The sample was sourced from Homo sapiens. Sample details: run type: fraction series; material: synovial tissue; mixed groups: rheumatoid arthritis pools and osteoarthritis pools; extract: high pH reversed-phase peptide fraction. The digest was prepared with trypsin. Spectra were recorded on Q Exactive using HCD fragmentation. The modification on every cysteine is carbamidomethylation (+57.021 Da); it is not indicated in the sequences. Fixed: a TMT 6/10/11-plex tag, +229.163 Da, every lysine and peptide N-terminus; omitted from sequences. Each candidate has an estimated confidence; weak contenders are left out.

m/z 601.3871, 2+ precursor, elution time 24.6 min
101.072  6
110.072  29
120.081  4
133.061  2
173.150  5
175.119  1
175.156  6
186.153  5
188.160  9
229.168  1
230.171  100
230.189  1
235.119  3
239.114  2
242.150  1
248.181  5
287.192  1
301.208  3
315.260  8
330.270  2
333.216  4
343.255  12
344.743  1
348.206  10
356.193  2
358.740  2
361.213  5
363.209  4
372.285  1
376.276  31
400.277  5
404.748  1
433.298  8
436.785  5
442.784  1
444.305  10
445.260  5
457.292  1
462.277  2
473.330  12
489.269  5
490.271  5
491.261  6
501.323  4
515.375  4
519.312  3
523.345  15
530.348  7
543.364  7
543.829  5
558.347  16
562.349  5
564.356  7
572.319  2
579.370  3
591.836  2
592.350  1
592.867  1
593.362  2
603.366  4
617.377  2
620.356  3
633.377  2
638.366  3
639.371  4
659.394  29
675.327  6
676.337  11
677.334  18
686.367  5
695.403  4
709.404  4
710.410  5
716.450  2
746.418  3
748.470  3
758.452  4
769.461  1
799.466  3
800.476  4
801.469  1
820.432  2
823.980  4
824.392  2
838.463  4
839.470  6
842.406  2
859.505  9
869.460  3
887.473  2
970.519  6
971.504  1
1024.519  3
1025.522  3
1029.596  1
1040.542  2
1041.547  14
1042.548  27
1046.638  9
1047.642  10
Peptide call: ITVPEGK [0.85]
Molecular formula: C49[13C]8H98N10[15N]2O15
Mass error: +9.4 ppm
Intensity explained: 36%
Backbone bonds with an ion: 6 of 6
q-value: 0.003
Observed mass: 1200.760 Da
Ions assigned:
y_1+: 376.276
y_2+: 433.298
y_3+: 562.349
y_4+: 659.394
y_5+: 758.452
y_6+: 859.505
b_1+: 343.255
b_2+: 444.305
b_3+: 543.364
b_5+: 769.461
a_1+: 315.260
a_3+: 515.375
prec-NH3++: 592.867
whole tag: 230.171